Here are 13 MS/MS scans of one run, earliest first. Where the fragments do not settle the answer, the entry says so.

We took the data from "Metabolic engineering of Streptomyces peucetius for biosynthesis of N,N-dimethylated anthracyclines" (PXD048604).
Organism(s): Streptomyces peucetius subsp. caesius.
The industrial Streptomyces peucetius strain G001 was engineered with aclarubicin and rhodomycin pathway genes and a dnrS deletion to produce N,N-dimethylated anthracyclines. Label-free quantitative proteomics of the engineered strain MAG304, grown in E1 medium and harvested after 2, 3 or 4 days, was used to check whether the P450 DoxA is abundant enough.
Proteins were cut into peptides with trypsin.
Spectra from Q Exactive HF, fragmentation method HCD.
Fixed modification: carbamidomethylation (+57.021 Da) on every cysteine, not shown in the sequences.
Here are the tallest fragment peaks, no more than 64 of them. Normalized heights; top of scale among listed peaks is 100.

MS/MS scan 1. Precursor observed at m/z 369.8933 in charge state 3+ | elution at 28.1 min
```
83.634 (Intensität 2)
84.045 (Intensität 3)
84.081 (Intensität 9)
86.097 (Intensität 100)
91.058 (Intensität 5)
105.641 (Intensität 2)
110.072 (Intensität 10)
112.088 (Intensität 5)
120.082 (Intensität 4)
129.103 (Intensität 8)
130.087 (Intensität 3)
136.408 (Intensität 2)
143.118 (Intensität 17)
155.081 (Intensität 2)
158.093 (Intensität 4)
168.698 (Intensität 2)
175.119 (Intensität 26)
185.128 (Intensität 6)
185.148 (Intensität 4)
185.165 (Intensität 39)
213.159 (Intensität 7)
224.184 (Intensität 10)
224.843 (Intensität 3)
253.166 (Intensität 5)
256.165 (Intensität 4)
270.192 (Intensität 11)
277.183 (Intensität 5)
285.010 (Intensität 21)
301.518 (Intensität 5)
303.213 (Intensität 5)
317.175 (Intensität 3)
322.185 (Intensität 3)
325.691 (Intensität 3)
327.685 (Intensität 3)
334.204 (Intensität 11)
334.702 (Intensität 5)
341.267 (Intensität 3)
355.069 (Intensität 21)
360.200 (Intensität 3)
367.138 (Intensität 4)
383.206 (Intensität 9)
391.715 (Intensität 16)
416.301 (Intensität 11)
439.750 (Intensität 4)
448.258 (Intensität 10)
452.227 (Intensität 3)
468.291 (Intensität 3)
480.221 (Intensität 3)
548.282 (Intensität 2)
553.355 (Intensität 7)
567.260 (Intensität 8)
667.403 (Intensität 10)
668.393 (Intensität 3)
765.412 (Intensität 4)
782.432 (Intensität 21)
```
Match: unidentified

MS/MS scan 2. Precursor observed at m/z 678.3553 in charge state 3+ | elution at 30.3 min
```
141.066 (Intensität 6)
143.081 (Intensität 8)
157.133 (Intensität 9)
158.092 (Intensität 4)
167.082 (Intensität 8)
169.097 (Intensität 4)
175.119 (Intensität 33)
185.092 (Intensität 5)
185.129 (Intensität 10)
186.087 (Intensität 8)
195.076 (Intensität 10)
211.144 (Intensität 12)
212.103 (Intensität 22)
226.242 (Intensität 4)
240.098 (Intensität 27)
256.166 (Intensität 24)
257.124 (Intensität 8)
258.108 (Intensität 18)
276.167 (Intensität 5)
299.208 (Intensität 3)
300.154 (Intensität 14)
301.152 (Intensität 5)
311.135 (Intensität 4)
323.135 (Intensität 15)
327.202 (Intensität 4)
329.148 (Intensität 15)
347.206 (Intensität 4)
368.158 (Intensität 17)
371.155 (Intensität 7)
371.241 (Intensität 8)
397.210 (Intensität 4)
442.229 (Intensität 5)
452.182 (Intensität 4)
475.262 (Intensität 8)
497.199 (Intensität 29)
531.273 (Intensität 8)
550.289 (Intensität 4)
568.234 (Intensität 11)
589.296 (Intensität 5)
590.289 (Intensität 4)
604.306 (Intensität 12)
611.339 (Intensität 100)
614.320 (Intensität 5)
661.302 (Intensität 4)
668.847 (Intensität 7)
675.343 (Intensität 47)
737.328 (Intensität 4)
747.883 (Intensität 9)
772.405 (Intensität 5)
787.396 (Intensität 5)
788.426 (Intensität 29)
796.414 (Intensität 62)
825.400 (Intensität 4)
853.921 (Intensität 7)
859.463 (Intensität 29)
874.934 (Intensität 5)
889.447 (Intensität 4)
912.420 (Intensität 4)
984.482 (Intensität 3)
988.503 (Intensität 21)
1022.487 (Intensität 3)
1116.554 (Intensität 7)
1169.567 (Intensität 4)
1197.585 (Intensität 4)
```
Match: AALADPSADPASTGPPRPVSR - 0.90
Elemental formula: C86H141N27O30; Intensity explained: 39%; Protein match: Transmembrane protein (OGH68_18385, A0ABY6I8B6)
Assigned peaks: y1 +R (175.119); y12++ (611.339); y13++ +D (668.847); y15++ +SA (747.883); y16++ +P (796.414); y17++ +D (853.921); y18++ +A (889.447); b2 +AA (143.081); b3 +L (256.166); b4 +A (327.202); b5 +D (442.229); y1-NH3 (158.092); y9-NH3++ (475.262); a4 (299.208); int LAD (300.154); int ADPS (371.155); int LADP (397.210)

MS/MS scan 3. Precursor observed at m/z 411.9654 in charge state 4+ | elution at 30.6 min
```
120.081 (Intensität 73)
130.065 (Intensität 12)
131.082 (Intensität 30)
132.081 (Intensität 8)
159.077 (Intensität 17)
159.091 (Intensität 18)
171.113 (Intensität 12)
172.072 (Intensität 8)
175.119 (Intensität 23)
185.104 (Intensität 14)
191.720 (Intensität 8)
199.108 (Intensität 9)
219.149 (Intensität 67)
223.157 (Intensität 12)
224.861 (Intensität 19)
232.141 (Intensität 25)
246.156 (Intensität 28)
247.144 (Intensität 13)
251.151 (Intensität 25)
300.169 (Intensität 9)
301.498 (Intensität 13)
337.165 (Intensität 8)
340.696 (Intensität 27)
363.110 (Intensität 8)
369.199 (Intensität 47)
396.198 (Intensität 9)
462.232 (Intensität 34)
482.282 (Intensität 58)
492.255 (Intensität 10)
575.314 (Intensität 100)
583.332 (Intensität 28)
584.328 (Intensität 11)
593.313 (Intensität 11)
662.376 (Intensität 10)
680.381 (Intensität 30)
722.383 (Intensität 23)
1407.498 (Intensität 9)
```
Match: no confident match

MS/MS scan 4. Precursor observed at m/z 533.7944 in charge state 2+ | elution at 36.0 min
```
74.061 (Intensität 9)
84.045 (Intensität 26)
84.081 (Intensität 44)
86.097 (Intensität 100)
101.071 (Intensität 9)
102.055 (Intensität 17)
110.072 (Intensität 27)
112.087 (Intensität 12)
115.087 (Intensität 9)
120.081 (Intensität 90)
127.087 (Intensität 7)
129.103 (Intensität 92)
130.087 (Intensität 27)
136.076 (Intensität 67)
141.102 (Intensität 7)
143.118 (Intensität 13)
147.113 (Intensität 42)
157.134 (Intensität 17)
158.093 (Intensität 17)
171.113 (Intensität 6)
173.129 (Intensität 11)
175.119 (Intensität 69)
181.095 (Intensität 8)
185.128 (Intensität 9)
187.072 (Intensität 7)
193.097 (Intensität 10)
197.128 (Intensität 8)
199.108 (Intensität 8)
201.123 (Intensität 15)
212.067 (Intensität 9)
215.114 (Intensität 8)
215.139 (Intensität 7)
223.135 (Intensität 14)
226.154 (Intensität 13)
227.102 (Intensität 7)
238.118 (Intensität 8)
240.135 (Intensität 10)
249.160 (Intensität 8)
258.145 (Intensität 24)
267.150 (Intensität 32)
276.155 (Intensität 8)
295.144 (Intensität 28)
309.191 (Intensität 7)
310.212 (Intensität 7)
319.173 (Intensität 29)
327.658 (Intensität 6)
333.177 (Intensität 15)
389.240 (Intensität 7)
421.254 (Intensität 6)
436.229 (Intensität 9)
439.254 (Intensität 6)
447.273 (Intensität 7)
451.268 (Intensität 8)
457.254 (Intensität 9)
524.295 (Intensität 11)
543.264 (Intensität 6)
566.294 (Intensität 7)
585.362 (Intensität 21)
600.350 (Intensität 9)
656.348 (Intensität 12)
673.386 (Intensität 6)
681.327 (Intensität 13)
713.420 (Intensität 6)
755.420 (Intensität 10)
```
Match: FFVIDNRR - 0.50
Assigned peaks: y1 +R (175.119); y5 (673.386); b2 +FF (295.144); y1-NH3 (158.093); y4-NH3 (543.264); y5-NH3 (656.348); y6-NH3 (755.420); a2 (267.150); L/I immonium (86.097); R-NH3 immonium (112.087); F immonium (120.081)

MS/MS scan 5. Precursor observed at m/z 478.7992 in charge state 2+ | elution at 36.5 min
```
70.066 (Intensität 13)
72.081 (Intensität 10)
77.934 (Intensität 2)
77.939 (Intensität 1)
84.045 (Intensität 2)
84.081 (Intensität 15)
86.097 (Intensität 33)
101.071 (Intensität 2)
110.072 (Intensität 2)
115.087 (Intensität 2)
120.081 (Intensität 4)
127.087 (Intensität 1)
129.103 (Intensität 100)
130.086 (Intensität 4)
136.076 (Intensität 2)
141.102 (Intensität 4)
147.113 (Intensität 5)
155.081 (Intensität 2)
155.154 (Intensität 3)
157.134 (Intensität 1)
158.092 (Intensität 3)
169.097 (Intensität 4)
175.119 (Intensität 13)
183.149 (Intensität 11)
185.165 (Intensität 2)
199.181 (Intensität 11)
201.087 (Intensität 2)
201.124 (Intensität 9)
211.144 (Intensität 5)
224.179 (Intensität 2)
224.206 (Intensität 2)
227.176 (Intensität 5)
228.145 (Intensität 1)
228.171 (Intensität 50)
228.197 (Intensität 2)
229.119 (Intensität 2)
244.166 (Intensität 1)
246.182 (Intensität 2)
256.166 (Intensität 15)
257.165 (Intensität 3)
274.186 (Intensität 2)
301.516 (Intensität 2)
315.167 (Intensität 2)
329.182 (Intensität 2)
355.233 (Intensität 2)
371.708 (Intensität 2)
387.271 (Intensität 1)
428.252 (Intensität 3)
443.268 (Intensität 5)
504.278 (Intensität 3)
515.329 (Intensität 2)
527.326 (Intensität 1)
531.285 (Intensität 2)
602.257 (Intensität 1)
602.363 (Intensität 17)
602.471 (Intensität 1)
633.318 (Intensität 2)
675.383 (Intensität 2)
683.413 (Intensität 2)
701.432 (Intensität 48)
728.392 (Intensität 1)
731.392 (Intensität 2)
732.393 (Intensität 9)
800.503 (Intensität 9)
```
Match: unassigned

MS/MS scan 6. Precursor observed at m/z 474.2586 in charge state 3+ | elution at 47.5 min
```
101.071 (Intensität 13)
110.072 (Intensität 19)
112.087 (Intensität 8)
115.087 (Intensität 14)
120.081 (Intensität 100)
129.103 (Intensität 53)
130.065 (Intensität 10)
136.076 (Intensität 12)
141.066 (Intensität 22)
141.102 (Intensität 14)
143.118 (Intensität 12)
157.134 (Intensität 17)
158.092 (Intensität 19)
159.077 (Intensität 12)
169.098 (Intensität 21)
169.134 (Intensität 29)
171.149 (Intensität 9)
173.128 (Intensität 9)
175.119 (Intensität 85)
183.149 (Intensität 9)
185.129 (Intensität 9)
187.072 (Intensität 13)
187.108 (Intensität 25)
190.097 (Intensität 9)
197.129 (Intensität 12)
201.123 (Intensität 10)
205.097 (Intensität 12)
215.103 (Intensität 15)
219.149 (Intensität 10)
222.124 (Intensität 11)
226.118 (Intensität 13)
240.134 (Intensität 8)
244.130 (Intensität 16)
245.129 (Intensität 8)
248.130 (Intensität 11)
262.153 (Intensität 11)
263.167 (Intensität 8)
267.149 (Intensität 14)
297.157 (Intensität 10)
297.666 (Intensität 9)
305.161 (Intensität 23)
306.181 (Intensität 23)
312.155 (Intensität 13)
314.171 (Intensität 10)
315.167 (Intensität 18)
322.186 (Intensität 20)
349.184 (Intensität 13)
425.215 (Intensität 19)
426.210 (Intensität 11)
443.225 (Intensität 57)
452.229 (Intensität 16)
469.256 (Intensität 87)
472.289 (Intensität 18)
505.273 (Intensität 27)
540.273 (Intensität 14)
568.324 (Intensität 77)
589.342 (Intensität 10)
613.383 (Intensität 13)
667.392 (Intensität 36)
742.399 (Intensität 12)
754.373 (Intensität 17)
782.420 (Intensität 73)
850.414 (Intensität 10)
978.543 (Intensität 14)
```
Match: no peptide assigned

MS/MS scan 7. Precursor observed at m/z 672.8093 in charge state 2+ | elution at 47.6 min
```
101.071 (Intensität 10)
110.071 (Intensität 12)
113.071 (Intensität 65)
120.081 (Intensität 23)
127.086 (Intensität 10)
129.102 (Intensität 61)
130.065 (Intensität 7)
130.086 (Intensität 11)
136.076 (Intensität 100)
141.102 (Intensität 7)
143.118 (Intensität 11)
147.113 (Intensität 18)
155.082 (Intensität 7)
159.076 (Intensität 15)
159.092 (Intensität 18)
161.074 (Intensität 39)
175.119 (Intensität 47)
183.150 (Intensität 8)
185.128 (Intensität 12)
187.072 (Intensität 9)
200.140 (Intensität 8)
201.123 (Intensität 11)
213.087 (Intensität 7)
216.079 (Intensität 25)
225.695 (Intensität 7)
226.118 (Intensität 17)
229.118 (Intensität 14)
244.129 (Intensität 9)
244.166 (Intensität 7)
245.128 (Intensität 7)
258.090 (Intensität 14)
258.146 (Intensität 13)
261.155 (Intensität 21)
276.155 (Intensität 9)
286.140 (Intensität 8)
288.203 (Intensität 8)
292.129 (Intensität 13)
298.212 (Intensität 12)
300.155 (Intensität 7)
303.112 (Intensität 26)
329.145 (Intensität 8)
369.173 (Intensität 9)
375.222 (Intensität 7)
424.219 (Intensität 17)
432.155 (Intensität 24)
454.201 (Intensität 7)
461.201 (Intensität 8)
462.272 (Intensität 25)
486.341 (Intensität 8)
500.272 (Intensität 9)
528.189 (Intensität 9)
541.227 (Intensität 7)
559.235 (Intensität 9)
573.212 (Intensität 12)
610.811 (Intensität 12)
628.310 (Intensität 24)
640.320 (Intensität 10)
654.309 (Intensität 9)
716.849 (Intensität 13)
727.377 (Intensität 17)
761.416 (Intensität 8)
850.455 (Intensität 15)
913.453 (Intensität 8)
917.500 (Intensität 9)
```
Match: no confident match

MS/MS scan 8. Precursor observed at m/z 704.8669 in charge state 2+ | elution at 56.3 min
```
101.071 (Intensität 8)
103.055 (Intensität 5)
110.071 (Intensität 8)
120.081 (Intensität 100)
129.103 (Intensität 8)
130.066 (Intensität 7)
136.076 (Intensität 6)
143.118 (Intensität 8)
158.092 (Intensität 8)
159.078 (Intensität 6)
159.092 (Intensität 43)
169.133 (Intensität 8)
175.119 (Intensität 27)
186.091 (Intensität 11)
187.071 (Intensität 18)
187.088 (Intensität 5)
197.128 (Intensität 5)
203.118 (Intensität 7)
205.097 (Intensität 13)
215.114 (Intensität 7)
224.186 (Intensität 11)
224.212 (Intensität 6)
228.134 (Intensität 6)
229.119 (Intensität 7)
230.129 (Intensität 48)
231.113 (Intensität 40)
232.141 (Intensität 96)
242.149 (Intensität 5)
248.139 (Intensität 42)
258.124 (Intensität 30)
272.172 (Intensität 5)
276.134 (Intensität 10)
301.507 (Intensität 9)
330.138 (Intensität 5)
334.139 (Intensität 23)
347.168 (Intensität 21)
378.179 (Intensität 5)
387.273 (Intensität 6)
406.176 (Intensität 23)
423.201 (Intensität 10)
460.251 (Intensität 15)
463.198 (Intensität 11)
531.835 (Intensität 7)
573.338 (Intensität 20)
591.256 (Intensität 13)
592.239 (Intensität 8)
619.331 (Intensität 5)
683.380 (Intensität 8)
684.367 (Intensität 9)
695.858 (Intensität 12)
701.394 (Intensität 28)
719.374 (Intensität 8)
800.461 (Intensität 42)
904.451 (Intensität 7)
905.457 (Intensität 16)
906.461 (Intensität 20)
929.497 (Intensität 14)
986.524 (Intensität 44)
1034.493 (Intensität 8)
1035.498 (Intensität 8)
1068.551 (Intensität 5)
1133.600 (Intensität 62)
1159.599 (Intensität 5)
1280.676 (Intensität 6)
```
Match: none found

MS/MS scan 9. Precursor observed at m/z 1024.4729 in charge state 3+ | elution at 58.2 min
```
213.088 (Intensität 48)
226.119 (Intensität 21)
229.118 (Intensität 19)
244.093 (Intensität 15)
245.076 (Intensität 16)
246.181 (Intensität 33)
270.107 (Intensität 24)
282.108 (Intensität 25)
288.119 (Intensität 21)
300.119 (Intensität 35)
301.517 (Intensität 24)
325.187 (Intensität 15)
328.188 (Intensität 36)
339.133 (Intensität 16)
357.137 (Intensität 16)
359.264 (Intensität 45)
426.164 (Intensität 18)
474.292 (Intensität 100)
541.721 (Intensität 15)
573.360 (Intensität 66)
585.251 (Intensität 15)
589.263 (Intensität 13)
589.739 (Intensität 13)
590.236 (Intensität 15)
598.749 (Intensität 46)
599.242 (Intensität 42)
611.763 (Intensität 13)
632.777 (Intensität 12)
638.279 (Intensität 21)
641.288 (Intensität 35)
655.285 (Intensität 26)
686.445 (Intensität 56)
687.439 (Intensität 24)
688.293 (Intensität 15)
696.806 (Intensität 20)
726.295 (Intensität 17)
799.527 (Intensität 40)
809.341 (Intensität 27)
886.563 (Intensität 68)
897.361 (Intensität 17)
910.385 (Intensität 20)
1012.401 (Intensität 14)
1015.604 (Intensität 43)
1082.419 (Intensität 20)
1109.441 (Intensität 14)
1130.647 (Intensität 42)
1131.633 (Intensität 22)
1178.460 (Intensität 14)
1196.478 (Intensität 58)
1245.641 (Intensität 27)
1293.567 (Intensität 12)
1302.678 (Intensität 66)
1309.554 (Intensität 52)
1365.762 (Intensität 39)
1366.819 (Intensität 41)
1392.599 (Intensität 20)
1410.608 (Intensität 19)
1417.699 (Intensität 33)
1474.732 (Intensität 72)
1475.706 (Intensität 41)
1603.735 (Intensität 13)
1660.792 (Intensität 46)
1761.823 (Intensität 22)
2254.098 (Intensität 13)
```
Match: no peptide assigned

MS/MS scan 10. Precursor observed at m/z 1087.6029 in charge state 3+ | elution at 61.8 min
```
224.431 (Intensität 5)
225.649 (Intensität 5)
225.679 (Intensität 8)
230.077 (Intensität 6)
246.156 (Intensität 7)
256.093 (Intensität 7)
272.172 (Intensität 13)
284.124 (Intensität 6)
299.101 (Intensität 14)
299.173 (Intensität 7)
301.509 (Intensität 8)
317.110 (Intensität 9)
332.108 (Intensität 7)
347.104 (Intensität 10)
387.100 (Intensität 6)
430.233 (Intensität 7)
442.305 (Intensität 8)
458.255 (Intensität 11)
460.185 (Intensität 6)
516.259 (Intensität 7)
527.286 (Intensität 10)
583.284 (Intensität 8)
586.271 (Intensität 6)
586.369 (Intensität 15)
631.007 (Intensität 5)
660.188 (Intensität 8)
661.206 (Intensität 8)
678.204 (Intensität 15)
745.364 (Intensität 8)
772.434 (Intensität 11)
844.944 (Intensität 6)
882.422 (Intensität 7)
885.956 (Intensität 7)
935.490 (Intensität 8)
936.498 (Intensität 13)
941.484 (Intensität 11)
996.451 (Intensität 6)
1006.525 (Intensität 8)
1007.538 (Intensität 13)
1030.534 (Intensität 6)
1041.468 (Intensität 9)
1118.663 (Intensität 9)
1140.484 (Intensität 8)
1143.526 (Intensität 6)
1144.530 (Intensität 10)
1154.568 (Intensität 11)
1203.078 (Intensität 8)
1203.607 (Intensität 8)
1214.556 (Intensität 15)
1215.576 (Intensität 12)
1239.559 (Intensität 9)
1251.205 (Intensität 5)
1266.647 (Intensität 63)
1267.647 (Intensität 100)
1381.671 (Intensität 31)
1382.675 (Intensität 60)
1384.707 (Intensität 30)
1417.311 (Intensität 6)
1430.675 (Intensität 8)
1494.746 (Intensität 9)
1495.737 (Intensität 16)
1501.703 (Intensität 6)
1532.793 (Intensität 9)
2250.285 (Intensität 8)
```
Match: unknown

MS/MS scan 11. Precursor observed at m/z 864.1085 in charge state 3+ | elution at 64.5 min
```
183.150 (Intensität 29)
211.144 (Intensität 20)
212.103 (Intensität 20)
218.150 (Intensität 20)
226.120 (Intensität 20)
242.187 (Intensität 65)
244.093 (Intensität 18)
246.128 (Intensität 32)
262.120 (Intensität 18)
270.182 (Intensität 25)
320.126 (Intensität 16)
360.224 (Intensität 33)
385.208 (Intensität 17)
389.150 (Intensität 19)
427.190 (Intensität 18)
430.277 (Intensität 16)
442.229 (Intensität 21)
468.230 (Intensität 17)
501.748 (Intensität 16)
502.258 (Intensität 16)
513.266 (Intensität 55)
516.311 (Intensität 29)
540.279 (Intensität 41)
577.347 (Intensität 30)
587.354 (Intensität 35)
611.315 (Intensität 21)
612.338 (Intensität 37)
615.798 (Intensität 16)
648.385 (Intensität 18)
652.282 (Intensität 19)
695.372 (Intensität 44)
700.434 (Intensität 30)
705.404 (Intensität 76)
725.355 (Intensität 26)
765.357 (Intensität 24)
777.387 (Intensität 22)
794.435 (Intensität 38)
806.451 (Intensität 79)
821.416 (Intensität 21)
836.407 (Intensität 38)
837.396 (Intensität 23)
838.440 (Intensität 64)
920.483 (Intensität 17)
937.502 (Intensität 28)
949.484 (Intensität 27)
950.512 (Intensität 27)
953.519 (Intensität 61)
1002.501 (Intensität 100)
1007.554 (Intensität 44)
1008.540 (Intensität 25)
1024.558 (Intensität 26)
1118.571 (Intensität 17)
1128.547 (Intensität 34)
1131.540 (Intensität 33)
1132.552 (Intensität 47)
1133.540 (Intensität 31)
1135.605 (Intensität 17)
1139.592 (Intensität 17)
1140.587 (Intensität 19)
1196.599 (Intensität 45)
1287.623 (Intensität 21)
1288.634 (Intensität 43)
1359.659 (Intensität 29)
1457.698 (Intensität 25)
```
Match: no reliable match

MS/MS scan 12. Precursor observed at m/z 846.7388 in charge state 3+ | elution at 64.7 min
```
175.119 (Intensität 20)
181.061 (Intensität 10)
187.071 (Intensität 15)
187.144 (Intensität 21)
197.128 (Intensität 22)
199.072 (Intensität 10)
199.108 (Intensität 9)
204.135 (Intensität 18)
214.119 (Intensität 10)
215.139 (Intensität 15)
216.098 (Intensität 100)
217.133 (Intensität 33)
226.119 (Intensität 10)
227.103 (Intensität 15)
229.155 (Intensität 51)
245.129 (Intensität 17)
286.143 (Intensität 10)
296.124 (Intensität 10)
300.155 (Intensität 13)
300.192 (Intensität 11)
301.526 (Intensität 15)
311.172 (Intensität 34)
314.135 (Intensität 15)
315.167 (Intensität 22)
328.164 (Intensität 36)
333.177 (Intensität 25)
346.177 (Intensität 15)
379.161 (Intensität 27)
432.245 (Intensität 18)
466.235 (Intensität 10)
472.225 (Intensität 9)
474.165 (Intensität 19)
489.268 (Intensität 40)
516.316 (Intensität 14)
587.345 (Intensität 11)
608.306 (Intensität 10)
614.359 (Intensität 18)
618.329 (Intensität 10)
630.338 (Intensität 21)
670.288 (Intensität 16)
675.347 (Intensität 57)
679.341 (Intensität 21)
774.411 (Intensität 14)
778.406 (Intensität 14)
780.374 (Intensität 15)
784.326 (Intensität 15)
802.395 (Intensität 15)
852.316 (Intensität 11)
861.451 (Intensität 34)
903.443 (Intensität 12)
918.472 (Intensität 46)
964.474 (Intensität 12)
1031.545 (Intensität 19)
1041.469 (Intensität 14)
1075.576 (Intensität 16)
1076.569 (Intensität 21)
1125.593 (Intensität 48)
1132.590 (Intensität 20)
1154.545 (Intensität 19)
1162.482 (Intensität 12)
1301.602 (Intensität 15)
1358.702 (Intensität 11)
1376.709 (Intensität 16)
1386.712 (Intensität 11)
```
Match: none found

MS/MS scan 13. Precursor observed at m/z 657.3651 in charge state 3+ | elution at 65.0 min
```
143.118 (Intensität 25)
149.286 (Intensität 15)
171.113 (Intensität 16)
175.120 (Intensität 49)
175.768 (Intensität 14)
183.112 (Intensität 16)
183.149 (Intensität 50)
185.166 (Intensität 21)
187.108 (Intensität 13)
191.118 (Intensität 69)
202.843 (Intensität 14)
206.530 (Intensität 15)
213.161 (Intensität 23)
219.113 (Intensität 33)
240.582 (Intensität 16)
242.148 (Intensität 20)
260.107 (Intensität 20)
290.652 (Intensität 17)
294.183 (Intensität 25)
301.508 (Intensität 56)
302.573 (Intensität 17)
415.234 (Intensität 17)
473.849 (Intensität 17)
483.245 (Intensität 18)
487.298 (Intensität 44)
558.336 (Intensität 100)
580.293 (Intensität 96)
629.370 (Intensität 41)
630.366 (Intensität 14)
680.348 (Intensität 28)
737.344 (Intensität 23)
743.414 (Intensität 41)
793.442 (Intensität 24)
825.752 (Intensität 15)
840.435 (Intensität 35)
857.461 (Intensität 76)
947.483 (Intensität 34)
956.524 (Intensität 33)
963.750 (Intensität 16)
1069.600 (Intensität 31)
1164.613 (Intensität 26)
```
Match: AFAGLGGIDVLVNNAAVNVR - 0.90
Elemental formula: C87H144N26O26; Intensity explained: 52%
Assigned peaks: y1 +R (175.120); y4 +VNV (487.298); y5 +A (558.336); y6 +A (629.370); y7 +N (743.414); y8 +N (857.461); y9 +V (956.524); y10 +L (1069.600); b2 +AF (219.113); y8-NH3 (840.435); a2 (191.118); int GL-CO (143.118); int GL (171.113); int VL-CO (185.166); int VL (213.161); int AGL (242.148)